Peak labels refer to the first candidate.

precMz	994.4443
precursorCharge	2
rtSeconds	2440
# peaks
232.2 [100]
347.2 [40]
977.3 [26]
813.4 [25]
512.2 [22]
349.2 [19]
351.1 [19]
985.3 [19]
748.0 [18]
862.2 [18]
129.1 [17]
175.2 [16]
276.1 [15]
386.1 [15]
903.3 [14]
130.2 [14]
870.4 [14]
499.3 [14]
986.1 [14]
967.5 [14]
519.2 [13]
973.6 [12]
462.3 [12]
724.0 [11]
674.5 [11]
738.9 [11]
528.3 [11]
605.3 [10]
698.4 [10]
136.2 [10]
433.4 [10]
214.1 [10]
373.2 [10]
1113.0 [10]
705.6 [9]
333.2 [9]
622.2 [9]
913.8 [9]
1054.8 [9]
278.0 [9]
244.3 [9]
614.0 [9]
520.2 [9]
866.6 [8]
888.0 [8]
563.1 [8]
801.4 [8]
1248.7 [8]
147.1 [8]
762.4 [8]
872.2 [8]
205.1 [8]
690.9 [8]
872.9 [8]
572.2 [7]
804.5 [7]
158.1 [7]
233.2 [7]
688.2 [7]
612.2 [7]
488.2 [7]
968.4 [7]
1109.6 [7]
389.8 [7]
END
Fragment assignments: {"129.1": "y1-H2O", "136.2": "imm(Y)", "147.1": "y1", "278.0": "y2", "349.2": "y3", "499.3": "b4", "512.2": "y4", "572.2": "b12++", "674.5": "b14++", "698.4": "y6 or b7", "738.9": "b15++", "813.4": "b8", "870.4": "b9", "967.5": "b10-H2O"}
Interpretation: VRQDAGADGDASFGEYAMK
How sure: 99%
Molecular formula: C83H126N24O31S
Calculated mass: 1986.8742 Da
Precursor mass error: -0.1 ppm
Explained intensity: 23%
Backbone bonds with an ion: 9 of 18
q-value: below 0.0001
Measured neutral mass: 1986.874 Da

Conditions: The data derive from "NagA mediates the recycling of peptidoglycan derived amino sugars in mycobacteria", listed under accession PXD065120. The biological source of the sample is Mycolicibacterium smegmatis. Sample details: material: whole cells; medium: Middlebrook 7H9; time: mid-exponential phase (OD600 0.8); genotype: wild type. The digest was prepared with trypsin. Mass spectrometer used: Orbitrap Fusion. Low-resolution MS/MS; allow 0.5 m/z on fragment masses.